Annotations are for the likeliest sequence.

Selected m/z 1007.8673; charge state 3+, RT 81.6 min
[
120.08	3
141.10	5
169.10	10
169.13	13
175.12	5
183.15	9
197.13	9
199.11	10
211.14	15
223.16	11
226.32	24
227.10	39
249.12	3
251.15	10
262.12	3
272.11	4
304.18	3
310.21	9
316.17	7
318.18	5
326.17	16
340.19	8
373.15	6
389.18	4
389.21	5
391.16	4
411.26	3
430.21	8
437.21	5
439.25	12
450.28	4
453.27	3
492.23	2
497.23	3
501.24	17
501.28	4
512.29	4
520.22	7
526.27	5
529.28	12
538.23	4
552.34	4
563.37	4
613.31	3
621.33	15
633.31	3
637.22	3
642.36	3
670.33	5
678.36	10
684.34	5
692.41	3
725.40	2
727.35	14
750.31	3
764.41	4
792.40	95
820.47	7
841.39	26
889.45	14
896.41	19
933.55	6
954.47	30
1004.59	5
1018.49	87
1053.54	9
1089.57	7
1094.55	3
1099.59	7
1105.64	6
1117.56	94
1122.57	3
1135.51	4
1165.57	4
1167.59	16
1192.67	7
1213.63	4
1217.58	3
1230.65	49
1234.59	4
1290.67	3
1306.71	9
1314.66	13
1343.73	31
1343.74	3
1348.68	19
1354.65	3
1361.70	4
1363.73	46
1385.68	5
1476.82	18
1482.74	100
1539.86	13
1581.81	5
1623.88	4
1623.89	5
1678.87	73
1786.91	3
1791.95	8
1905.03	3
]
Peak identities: 318.18 y3 | 389.21 y4 | 526.27 y5 | 613.31 y6 | 670.33 y7 | 727.35 y8 | 841.39 y9 | 954.47 y10 | 1053.54 y11 | 1167.59 y12 | 1314.66 y13 | 1385.68 y14 | 1482.74 y15 | 1581.81 y16 | 1678.87 y17 | 1791.95 y18 | 1905.03 y19 | 251.15 b2 | 437.21 b4 | 621.33 b6 | 678.36 b7 | 792.40 b8 | 889.45 b9 | 1018.49 b10 | 1117.56 b11 | 1230.65 b12 | 1343.73 b13 | 1539.86 b15 | 304.18 b3-H2O | 501.24 b10-NH3 2+ | 223.16 a2 | 764.41 a8 | 1089.57 a11 | 141.10 internal PA-CO | 169.10 internal PA | 169.13 internal PV-CO | 183.15 internal LP-CO | 197.13 internal PV | 199.11 internal PE-CO | 211.14 internal LP | 227.10 internal PE | 262.12 internal FN | 310.21 internal LPV | 316.17 internal PAF | 326.17 internal PEV | 430.21 internal PAFN | 439.25 internal PEVI | 512.29 internal PVPAF | 529.28 internal PAFNV | 552.34 internal PEVIL | 642.36 internal PAFNVI | 120.08 imm(F)
Assignment: HIADLAGNPEVILPVPAFNVINGGSHAGNK
Estimated confidence: very strong, 99%
Other candidates: none in contention
Molecular formula: C135H213N39O40
Cleavages seen: 24 of 29
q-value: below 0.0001
Apparently also in the isolation window: YASIC[+57.0215]QQNGIVPIVEPEILPDGDHDLK, charge 3, m/z 1007.51; its peaks: 684.34 y6 | 896.41 y8 | 1122.57 y10 | 1135.51 b10 | 1234.59 b11 | 1348.68 y12

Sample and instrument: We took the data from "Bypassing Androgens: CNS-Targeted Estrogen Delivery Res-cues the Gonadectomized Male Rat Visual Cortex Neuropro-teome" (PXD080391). The sample was prepared from Rattus norvegicus. The sample: strain: Brown Norway; material: visual cortex; treatment: orchiectomy. Enzymatic digestion was performed using trypsin. Measured on Orbitrap Exploris 480.